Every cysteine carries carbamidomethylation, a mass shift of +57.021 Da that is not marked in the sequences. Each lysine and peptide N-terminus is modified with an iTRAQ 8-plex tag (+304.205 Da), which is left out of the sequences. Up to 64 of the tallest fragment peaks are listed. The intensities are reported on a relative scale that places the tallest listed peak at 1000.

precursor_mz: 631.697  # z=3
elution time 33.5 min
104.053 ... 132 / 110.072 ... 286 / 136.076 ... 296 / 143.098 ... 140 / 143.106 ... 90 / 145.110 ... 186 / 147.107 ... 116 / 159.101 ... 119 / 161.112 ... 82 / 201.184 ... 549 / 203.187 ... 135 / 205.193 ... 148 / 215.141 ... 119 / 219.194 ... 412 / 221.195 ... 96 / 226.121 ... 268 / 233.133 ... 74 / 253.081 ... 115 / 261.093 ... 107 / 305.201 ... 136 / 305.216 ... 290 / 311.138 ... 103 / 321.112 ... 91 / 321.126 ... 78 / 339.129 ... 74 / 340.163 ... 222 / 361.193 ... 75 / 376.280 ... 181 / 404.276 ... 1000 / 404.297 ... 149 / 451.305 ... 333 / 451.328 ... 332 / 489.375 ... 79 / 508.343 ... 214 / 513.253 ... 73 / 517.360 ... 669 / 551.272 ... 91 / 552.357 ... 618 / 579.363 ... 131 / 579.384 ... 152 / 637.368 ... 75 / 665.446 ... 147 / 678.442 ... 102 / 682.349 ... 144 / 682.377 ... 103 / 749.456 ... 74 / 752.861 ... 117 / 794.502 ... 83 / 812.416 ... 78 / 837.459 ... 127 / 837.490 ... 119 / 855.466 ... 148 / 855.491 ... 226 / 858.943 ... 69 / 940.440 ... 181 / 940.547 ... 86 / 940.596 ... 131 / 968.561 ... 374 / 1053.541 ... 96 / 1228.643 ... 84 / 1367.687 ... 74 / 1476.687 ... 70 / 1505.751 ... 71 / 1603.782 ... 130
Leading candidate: VLPD[-18.0106]GSLMEITK
Probability: 0.70
Also possible: VLPDGS[-18.0106]LMEITK (0.20); none of these (0.10)
Peak annotations (top candidate): {"104.053": "Imm-M", "339.129": "int(PD[-18.0106]GS)", "376.280": "a(1)", "404.276": "b(1)", "489.375": "a(2)", "517.360": "b(2)", "552.357": "y(2)", "665.446": "y(3)", "794.502": "y(4)", "837.459": "b(6)-18", "855.491": "b(6)", "968.561": "b(7)", "1228.643": "b(9)"}

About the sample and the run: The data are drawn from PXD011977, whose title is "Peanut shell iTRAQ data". Origin (species): Arachis hypogaea. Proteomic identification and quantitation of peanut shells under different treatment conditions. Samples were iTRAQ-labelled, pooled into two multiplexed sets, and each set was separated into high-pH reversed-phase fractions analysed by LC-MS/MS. The enzyme used for digestion was trypsin. MS/MS acquired on TripleTOF 5600.